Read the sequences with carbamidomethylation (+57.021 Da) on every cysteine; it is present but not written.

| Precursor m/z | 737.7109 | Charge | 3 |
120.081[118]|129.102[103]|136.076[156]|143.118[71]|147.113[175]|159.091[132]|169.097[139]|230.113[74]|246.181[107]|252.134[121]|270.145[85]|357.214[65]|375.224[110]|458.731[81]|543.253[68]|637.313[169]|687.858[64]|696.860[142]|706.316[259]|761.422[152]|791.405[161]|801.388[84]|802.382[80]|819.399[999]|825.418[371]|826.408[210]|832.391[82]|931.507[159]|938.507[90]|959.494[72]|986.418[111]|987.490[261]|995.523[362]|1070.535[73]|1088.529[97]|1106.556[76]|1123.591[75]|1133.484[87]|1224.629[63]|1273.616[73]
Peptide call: QREEYLPATQGLGM[Oxidation]FVEVK, 99%
Formula: C98H155N25O31S | Calculated monoisotopic mass: 2210.1042 Da | Precursor mass error: +3.0 ppm | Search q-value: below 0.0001 | Source protein: TMED9 HSGP25L2G (tmed9, A0A2U9C509) | Protein positions: 101-119 | Species: Scophthalmus maximus | Precursor neutral mass: 2210.111 Da | Order not fixed by the main ion series: Q1-E4, G13-V16
Peaks accounted for: {"y1": 147.11, "y2": 246.18, "y3": 375.22, "y7": 825.42, "y8": 938.51, "y9": 995.52, "y10": 1123.59, "y11": 1224.63, "y13 2+": 696.86, "b4": 543.25, "b5": 706.32, "b6": 819.40, "b7 2+": 458.73, "b8": 987.49, "b9": 1088.53, "b11": 1273.62, "b11 2+": 637.31, "y1-H2O": 129.10, "y3-H2O": 357.21, "y7-CH4SO": 761.42, "y10-NH3": 1106.56, "y13-H2O 2+": 687.86, "b6-H2O": 801.39, "b9-H2O": 1070.54, "a6": 791.41, "a8": 959.49, "internal PA": 169.10, "internal TQ": 230.11, "internal PAT-H2O": 252.13, "internal PAT": 270.15, "imm F": 120.08, "imm Y": 136.08}

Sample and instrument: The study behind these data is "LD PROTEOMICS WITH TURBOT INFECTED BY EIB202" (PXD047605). The sample is from Scophthalmus maximus. The sample: material: liver lipid droplets; time: 48 hours post-injection; treatment: PBS injection (control). Peptides were generated by digestion with trypsin. Mass spectrometer: Q Exactive HF. Fragmentation method: HCD.